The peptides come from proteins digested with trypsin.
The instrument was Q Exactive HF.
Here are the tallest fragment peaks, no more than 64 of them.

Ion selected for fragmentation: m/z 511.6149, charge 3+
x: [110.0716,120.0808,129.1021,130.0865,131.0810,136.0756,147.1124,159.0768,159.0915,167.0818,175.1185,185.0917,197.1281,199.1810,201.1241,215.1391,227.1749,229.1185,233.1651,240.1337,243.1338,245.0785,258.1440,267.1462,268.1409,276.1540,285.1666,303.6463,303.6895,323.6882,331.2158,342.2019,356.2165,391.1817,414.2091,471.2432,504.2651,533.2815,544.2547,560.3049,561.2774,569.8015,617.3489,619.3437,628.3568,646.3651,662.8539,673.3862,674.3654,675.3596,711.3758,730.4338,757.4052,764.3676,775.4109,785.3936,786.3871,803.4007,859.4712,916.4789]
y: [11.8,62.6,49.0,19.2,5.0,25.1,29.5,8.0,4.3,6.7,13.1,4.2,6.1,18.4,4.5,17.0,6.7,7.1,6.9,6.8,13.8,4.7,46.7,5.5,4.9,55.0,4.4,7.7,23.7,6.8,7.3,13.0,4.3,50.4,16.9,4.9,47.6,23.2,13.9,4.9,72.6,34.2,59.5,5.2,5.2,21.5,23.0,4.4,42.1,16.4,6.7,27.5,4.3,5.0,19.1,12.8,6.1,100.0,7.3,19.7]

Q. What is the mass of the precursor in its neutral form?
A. 1531.823 Da; that is (m/z − 1.00728) times 3.

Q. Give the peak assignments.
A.
* 120.08 = imm(F)
* 129.10 = y1-H2O
* 130.09 = y1-NH3
* 147.11 = y1
* 199.18 = internal-IL-CO
* 201.12 = internal-ID-CO
* 215.14 = internal-LE-CO
* 227.17 = internal-IL
* 229.12 = internal-ID
* 243.13 = internal-LE
* 245.08 = internal-DE
* 258.14 = y2-H2O
* 268.14 = b2-NH3
* 276.15 = y2
* 285.17 = b2
* 342.20 = internal-LID
* 356.22 = internal-LEI
* 391.18 = y3
* 414.21 = b3
* 471.24 = internal-LIDE
* 504.27 = y4
* 533.28 = a4
* 544.25 = b4-NH3
* 561.28 = b4
* 617.35 = y5
* 646.37 = a5
* 674.37 = b5
* 730.43 = y6
* 775.41 = a6
* 785.39 = b6-H2O
* 803.40 = b6
* 859.47 = y7
* 916.48 = b7

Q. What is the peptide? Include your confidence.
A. QREFLEILIDEK
ID confidence: almost certain
Alternatives: none

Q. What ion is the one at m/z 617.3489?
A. The annotation at m/z 617.3489 is y5, which stands for the last 5 residues (LIDEK), charge 1+.

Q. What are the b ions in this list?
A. b2, b3, b4, b5, b6 and b7.

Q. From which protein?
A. DUF536 domain-containing protein (IGS65_005905, A0AAX1K1N8), residues 71 to 82.

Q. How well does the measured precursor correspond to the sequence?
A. Calc. m/z 511.6155, error -1.1 ppm.